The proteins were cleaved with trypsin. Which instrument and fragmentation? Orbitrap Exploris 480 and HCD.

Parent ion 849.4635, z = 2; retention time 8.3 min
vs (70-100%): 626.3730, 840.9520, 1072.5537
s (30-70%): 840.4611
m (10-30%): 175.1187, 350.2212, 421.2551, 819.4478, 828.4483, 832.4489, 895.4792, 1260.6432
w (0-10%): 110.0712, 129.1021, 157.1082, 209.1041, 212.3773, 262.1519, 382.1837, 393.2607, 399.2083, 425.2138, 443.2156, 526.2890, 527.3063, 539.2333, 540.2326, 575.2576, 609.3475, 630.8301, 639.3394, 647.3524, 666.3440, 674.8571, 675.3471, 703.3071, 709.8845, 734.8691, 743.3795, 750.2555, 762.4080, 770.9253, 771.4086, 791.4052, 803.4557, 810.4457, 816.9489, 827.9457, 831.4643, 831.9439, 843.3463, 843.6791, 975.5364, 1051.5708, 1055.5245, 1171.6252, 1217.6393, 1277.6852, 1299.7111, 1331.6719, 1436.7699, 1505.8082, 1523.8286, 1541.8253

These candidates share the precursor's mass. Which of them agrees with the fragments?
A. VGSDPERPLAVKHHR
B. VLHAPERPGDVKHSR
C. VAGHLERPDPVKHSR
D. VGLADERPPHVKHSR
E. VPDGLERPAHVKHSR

B fits best. Matched b and y ions per candidate: 5 for A, 22 for B, 11 for C, 13 for D and 11 for E.

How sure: 99%
Fragment ions:
110.07	imm. H
157.11	y1-H2O
175.12	y1
209.10	internal HA
262.15	y2
350.22	b3
382.18	y3-NH3
393.26	a4
399.21	y3
421.26	b4
526.29	y9²⁺
527.31	y4
609.35	y5-NH3
626.37	y5
630.83	y11-NH3²⁺
639.34	y11²⁺
647.35	b6
666.34	y12-NH3²⁺
674.86	y12²⁺
709.88	b13-H2O²⁺
734.87	y13-NH3²⁺
743.38	y13²⁺
762.41	b14²⁺
791.41	y14-NH3²⁺
803.46	b7
840.46	p-H2O²⁺
840.95	p-NH3²⁺
895.48	y8
1051.57	y9
1055.52	b10-NH3
1072.55	b10
1171.63	b11
1260.64	y11-NH3
1277.69	y11
1299.71	b12
1331.67	y12-NH3
1436.77	b13
1505.81	b14-H2O
1523.83	b14